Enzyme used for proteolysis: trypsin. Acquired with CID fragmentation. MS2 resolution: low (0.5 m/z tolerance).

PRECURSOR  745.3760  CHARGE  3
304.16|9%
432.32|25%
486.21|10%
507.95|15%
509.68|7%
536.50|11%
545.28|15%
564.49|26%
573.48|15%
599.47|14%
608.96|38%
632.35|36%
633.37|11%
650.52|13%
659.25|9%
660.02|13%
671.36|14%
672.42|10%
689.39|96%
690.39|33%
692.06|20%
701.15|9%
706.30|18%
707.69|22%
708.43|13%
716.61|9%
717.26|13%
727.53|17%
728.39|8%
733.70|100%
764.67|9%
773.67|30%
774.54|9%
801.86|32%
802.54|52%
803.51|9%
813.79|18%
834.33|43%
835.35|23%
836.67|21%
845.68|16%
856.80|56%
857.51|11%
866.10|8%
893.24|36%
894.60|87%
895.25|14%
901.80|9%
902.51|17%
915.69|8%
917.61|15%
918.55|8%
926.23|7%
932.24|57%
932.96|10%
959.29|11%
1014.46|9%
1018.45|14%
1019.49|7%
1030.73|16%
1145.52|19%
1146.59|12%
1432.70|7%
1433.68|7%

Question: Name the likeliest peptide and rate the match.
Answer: MPSAVGYQPTLATDLGSLQER
Certainty: almost certain

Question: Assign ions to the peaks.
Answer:
m/z 304.16: y2
m/z 432.32: y3
m/z 486.21: b5
m/z 507.95: b10-H2O++
m/z 509.68: y9++
m/z 536.50: y10-H2O++
m/z 545.28: y4
m/z 564.49: b11-H2O++
m/z 573.48: b11++
m/z 608.96: b12++
m/z 632.35: y5
m/z 633.37: y5 isotope
m/z 650.52: b13-H2O++
m/z 659.25: b13++
m/z 671.36: y6-H2O
m/z 689.39: y6
m/z 690.39: y6 isotope
m/z 692.06: y13-H2O++
m/z 701.15: y13++
m/z 706.30: b7
m/z 717.26: b14++
m/z 764.67: b15-H2O++ or y14++
m/z 773.67: b15++
m/z 801.86: b16++
m/z 802.54: y7
m/z 803.51: y7 isotope
m/z 834.33: b8
m/z 835.35: b8 isotope
m/z 836.67: b17-H2O++
m/z 845.68: b17++
m/z 866.10: y16-H2O++
m/z 893.24: b18-H2O++
m/z 915.69: y17-H2O++
m/z 917.61: y8
m/z 918.55: y8 isotope
m/z 1014.46: b10-H2O
m/z 1018.45: y9
m/z 1019.49: y9 isotope
m/z 1030.73: b20++
m/z 1145.52: b11
m/z 1146.59: b11 isotope
m/z 1432.70: b14
m/z 1433.68: b14 isotope

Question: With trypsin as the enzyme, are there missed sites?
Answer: Zero.

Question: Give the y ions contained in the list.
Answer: y2, y3, y4, y5, y6, y7, y8, y9 and y13.